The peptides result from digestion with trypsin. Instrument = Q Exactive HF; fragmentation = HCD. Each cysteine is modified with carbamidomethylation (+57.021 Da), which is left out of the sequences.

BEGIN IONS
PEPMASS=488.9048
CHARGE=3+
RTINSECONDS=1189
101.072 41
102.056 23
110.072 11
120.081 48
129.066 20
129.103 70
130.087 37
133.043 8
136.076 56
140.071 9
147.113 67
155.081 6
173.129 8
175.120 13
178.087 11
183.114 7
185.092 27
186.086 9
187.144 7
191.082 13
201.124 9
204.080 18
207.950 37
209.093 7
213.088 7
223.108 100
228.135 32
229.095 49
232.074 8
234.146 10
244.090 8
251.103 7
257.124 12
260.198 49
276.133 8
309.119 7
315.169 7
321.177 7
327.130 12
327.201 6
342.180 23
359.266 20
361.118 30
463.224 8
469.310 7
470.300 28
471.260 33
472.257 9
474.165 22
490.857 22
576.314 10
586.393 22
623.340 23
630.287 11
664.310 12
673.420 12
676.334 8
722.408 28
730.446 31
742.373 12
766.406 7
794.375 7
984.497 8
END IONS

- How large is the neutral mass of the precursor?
  Applying (m/z − 1.00728) × 3 yields 1463.693 Da.

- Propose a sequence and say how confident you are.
  ETNM[+15.9949]QDGSVQVIK (confidence 0.99)

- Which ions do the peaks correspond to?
  * 129.103 = y1-H2O
* 147.113 = y1
* 260.198 = y2
* 101.072 = immonium Q
* 130.087 = y1-NH3
* 730.446 = y7
* 470.300 = y4-NH3
* 102.056 = a1
* 474.165 = b4-H2O
* 586.393 = y5
* 359.266 = y3
* 327.130 = b3-H2O
* 673.420 = y6
* 315.169 = int(SVQ)
* 213.088 = b2-H2O
* 327.201 = int(VQV)

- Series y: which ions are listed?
  y1, y2, y3, y5, y6 and y7.

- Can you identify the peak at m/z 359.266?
  m/z: 359.266 | Ion: y3 | Description: the last 3 residues (VIK), charge 1+

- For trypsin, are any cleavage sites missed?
  Count: 0.

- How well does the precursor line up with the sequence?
  Theoretical m/z 488.9048; mass error 0.0 ppm.